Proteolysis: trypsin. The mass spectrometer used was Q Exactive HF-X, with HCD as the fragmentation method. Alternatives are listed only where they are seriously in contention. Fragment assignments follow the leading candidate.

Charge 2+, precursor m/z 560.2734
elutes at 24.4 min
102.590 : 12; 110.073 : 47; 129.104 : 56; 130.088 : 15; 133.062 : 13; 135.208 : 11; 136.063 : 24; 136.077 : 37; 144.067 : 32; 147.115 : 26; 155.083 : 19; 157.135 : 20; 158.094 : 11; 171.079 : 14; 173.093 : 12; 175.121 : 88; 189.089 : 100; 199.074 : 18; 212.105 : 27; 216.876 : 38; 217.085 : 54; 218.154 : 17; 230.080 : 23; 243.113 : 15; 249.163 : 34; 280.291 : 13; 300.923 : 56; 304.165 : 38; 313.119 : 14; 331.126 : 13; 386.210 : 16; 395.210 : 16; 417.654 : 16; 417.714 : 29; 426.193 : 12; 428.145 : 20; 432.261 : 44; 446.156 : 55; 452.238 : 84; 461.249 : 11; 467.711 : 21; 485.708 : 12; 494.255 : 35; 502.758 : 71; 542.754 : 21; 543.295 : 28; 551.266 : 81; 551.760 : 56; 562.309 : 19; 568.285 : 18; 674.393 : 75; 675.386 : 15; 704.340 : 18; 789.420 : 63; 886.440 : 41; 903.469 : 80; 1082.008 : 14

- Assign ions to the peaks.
  175.121 (y1 +R) | 304.165 (y2 +E) | 432.261 (y3 +K) | 674.393 (y5 +IE) | 789.420 (y6 +D) | 395.210 (y6^2) | 903.469 (y7 +N) | 452.238 (y7^2) | 502.758 (y8^2 +T) | 217.085 (b2 +DT) | 331.126 (b3 +N) | 446.156 (b4 +D) | 158.094 (y1-NH3) | 543.295 (y4-H2O) | 386.210 (y6-H2O^2) | 886.440 (y7-NH3) | 494.255 (y8-NH3^2) | 199.074 (b2-H2O) | 313.119 (b3-H2O) | 428.145 (b4-H2O) | 189.089 (a2) | 551.266 (p-H2O^2) | 551.760 (p-NH3^2) | 230.080 (ND internal)

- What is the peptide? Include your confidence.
  * DTNDIEKER (prob. 99%)